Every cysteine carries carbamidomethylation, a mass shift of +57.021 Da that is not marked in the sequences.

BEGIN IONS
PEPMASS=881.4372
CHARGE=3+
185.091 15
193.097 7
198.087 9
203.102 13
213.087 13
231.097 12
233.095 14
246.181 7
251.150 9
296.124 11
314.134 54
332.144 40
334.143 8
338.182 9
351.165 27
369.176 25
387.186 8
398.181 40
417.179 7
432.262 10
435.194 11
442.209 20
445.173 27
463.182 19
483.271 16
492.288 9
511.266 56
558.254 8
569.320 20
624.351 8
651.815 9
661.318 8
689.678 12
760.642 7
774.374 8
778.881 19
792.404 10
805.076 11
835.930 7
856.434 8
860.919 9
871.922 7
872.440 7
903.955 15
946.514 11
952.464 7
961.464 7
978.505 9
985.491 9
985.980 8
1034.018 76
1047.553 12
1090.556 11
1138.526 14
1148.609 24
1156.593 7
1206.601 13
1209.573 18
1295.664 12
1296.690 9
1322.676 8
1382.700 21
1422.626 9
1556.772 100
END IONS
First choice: ETTMLPYHIPHLACSVYHMTLK
Conf.: almost certain
PTMs: only the fixed ones; Calculated mass: 2641.2855 Da; Explained intensity: 62%; From protein: E3 ubiquitin-protein ligase listerin (LTN1, O94822); Protein positions: 1552-1573; Order not fixed by the main ion series: E1-T2, H8-I9, P10-H11, S15-V16, Y17-H18, M19-K22
Marked peaks:
ion	m/z
a2+	203.102
b2-H2O+	213.087
b2+	231.097
internal-TM	233.095
internal-HI	251.150
b3-H2O+	314.134
b3+	332.144
internal-TTM	334.143
internal-PYH	398.181
a4+	435.194
b4-H2O+	445.173
b4+	463.182
y4+	492.288
internal-LPYH	511.266
b5-H2O+	558.254
b11-H2O++	651.815
y13++	778.881
y6+	792.404
y15++	903.955
y8-NH3+	961.464
y8+	978.505
y16++	985.491
y16++ 13C	985.980
y17++	1034.018
y18++	1090.556
y9+	1138.526
y20++	1206.601
y10+	1209.573
y11+	1322.676
y13+	1556.772

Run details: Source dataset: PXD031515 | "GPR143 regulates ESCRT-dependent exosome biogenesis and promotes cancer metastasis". Sampled organism(s): Homo sapiens. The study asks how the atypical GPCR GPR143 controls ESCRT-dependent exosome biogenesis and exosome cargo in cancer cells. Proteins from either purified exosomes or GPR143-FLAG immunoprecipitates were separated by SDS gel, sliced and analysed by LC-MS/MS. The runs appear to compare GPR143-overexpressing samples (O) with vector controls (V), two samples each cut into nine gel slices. The mass spectrometer was Q Exactive.